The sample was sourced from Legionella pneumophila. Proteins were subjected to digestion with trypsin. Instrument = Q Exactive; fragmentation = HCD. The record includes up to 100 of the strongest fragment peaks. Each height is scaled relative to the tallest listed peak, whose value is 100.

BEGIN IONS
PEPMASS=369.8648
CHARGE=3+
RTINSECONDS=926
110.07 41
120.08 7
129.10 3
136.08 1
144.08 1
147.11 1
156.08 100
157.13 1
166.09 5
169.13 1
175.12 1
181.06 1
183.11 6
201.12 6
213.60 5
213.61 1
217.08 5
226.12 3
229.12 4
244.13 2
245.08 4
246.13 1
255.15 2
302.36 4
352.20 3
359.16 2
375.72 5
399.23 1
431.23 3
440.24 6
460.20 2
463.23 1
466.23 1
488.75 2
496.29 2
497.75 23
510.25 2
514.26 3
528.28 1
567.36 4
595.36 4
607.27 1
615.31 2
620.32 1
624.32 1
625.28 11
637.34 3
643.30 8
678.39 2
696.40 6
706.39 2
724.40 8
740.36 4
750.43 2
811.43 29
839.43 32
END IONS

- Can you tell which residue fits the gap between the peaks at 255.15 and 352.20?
  Gap 97.05: proline (P), residue mass 97.05.

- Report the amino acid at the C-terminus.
  Histidine, H.

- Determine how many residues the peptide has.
  9 amino acid residues.

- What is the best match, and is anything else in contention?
  LDELREPVH - confident, 99%

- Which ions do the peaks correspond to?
  * 156.08 = y1
* 255.15 = y2
* 352.20 = y3
* 637.34 = y5
* 750.43 = y6
* 375.72 = y6²⁺
* 440.24 = y7²⁺
* 497.75 = y8²⁺
* 229.12 = b2
* 463.23 = y4-H2O
* 620.32 = y5-NH3
* 431.23 = y7-H2O²⁺
* 488.75 = y8-H2O²⁺
* 201.12 = a2
* 217.08 = DE-CO internal
* 245.08 = DE internal
* 399.23 = ELR internal
* 496.29 = LREP internal
* 514.26 = DELR internal
* 528.28 = ELRE internal
* 110.07 = imm(H)